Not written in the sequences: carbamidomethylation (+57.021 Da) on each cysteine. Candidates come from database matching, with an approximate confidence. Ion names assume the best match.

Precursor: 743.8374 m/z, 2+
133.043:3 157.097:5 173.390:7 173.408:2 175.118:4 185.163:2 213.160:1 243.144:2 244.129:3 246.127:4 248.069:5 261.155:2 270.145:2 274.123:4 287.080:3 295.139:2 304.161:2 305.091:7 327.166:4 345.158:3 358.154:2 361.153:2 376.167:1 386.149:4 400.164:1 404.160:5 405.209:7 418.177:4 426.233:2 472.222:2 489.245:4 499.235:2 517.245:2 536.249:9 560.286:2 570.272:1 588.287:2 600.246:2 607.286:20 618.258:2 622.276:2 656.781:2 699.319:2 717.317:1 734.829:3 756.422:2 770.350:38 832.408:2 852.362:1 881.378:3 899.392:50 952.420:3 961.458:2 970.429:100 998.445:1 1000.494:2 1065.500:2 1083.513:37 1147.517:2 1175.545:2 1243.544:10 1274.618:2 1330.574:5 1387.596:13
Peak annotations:
175.118  y1
304.161  y2
405.209  y3
536.249  y4
607.286  y5
770.350  y6
899.392  y7
970.429  y8
1083.513  y9
1243.544  y10
622.276  y10++
1330.574  y11
1387.596  y12
157.097  b2
244.129  b3
404.160  b4
517.245  b5
717.317  b7
881.378  y7-H2O
952.420  y8-H2O
1065.500  y9-H2O
656.781  y11-H2O++
386.149  b4-H2O
499.235  b5-H2O
570.272  b6-H2O
699.319  b7-H2O
376.167  a4
489.245  a5
734.829  parent-H2O++
246.127  internal CL-CO
248.069  internal SC
274.123  internal CL
287.080  internal GSC-H2O
305.091  internal GSC
345.158  internal CLA
361.153  internal SCL
418.177  internal GSCL
133.043  imm(C(cam))
Possible peptides:
1. VGSCLAEYAMTER (0.99)
Modified residues: only the fixed ones
Monoisotopic mass: 1485.6592 Da
Intensity explained: 87%
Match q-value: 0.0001
Protein match: Putative glycerophosphoryl diester phosphodiesterase 1 (glpQ1, A0A0D8FX08)
Protein's organism: Ferrimicrobium acidiphilum
Precursor neutral mass: 1485.660 Da

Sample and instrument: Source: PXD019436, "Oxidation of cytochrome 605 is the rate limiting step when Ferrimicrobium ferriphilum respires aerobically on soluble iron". The sample was taken from Ferrimicrobium acidiphilum DSM 19497. Sample details: run type: fraction series; strain: DSM 19497; material: cells; fraction: basic reverse phase fraction 08. Protein digestion was performed with trypsin. Peptides were fragmented with HCD and the spectra were recorded on Orbitrap Fusion.